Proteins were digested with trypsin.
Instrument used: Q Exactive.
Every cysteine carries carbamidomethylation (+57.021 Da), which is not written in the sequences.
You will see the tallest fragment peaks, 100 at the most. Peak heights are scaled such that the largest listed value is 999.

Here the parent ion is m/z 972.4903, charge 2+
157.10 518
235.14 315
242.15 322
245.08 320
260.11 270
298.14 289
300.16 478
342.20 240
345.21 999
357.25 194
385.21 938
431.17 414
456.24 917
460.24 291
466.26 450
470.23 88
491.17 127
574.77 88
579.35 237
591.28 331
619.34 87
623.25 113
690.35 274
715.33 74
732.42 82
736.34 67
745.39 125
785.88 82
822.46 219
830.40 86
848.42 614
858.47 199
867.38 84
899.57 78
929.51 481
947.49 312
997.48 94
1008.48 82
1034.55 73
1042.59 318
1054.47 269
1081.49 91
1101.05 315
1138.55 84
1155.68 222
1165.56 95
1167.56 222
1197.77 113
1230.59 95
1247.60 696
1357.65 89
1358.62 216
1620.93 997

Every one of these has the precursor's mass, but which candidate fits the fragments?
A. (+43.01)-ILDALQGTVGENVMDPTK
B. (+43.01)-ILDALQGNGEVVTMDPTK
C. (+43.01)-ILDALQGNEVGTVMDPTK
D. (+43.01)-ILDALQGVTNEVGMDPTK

Selected: C, (+43.01)-ILDALQGNEVGTVMDPTK. b and y ions matched in the spectrum: 8 for A, 7 for B, 11 for C and 7 for D.

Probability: 0.90
Assigned peaks: 157.10: b1, 242.15: internal LQ, 300.16: internal LDA, 345.21: y3, 385.21: b3, 456.24: b4, 460.24: y4, 591.28: y5, 690.35: y6, 830.40: y8-H2O, 848.42: y8, 947.49: y9, 997.48: b9, 1247.60: y12, 1357.65: y13-H2O, 1358.62: y13-NH3